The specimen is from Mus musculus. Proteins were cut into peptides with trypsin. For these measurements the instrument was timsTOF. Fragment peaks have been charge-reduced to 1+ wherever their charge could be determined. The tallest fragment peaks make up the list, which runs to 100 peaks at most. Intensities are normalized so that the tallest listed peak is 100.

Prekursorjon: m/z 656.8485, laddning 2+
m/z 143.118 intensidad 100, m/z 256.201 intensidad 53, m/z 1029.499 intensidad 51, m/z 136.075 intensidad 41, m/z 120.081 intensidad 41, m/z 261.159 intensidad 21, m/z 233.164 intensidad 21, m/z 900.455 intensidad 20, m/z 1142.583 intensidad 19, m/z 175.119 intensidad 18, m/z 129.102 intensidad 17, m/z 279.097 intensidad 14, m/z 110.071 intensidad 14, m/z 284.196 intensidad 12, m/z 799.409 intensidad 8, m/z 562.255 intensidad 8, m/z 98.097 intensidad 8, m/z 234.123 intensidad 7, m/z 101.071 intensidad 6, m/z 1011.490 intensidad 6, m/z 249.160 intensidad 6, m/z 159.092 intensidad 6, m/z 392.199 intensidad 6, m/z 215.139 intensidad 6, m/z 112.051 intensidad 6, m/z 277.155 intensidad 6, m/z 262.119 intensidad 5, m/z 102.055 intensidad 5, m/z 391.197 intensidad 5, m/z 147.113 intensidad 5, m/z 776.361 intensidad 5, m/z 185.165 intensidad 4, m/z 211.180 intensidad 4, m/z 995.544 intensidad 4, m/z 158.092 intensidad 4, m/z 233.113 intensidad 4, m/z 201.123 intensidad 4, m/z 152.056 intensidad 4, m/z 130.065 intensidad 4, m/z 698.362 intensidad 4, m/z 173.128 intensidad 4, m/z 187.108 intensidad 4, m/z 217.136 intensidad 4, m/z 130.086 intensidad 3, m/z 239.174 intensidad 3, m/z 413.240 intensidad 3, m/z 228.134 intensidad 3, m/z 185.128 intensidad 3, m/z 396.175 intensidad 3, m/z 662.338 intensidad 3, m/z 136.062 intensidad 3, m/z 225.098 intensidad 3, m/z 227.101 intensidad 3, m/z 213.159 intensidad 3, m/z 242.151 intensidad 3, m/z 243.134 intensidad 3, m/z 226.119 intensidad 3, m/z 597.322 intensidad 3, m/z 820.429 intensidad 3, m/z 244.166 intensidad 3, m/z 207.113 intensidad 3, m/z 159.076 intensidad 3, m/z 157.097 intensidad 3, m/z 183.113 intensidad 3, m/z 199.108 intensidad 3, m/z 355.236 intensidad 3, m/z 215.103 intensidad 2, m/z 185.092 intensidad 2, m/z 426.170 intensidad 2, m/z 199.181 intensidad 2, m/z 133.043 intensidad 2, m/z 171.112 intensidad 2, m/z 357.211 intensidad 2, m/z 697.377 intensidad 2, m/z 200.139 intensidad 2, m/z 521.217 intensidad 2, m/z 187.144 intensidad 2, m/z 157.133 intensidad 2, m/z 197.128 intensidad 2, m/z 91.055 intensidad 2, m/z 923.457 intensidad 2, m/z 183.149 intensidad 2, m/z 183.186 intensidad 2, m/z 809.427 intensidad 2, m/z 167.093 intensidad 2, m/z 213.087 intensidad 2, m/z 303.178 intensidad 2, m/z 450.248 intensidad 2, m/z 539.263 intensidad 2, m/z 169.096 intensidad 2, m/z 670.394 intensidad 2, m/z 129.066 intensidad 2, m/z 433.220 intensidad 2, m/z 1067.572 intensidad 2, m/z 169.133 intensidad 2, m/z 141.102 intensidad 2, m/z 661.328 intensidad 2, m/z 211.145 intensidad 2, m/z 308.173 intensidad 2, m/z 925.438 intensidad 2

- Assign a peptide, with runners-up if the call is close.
  (cam)-ILETTTFFQR (0.85)

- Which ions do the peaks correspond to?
  Q immonium: 101.071
E immonium: 102.055
F immonium: 120.081
a1: 143.118
y1-NH3: 158.092
b1: 171.112
y1: 175.119
int. LE-CO: 215.139
int. LE: 243.134
a2: 256.201
b2: 284.196
y2: 303.178
b3: 413.240
y3-NH3: 433.220
y3: 450.248
y5: 698.362
y6: 799.409
y7: 900.455
y8-H2O: 1011.490
y8: 1029.499
y9: 1142.583

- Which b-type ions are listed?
  b1, b2 and b3.

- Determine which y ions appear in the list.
  y1, y2, y3, y5, y6, y7, y8 and y9.

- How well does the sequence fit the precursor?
  +0.1 ppm, based on a calculated m/z of 656.8484.

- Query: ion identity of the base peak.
  Ion: a1. m/z: 143.118. Corresponds to the first residue (I), charge 1+, minus CO.